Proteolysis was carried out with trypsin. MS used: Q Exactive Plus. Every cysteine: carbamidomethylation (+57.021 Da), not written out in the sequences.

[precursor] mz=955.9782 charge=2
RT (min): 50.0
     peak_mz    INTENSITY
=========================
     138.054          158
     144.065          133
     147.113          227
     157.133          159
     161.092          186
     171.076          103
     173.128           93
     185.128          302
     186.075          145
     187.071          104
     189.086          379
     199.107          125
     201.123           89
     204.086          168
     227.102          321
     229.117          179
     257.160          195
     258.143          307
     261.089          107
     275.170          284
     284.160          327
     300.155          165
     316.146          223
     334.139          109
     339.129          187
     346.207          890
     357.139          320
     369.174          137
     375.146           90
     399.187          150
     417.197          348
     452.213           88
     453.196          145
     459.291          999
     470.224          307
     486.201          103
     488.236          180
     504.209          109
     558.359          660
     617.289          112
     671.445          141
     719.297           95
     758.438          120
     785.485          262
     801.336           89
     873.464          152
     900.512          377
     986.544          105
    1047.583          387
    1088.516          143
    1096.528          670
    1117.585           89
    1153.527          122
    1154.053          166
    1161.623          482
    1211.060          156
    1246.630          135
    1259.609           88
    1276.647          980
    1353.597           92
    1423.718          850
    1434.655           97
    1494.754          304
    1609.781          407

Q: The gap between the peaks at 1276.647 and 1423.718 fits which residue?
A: The residue matching the gap of 147.071 is phenylalanine (F), residue mass 147.068.

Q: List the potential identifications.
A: TSIDAFDNFDNIVLAQK, probability 0.99

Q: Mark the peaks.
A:
147.11	y1
157.13	int. LA-CO
161.09	a2
171.08	b2-H2O
173.13	int. SI-CO
185.13	int. LA
187.07	int. DA
189.09	b2
201.12	int. SI
229.12	int. ID
257.16	y2-H2O
258.14	y2-NH3
275.17	y2
284.16	b3-H2O
300.16	int. IDA
334.14	int. DAF
346.21	y3
399.19	b4-H2O
417.20	b4
459.29	y4
470.22	b5-H2O
488.24	b5
558.36	y5
617.29	b6-H2O
671.45	y6
785.49	y7
900.51	y8
1047.58	y9
1161.62	y10
1276.65	y11
1353.60	b12
1423.72	y12
1434.66	b13-H2O
1494.75	y13
1609.78	y14

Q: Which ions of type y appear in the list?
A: y1, y2, y3, y4, y5, y6, y7, y8, y9, y10, y11, y12, y13 and y14.